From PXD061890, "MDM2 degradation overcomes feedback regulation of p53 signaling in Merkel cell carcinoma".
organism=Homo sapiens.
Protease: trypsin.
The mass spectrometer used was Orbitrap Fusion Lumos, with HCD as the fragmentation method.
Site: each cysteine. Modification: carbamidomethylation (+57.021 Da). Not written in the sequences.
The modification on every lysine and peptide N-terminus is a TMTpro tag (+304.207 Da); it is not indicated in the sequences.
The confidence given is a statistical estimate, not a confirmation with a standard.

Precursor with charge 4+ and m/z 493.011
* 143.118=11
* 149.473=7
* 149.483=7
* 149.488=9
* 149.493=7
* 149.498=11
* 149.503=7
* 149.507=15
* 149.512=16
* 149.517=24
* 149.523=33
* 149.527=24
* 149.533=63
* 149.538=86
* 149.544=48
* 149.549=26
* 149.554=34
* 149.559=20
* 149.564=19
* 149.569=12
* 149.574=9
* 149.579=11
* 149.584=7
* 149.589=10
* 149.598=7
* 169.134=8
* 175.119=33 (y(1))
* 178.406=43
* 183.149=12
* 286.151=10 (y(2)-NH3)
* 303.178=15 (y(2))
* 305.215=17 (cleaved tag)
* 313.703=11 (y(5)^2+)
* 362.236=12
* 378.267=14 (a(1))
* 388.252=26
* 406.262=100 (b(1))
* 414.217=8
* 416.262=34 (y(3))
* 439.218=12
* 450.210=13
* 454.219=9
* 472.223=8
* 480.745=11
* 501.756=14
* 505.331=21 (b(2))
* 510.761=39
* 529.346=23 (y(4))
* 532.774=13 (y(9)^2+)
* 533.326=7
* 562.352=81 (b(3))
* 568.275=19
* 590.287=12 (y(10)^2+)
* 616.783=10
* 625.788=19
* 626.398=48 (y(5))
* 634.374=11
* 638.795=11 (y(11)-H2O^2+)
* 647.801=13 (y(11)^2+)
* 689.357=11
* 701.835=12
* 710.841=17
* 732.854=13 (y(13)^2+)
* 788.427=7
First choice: TVGIDDLTGEPLIQR with a calcium ion in place of two protons (+37.947 Da) (unlocalised), 90%
Source protein: GTP:AMP phosphotransferase AK3, mitochondrial (AK3, Q9UIJ7); Precursor neutral mass: 1968.015 Da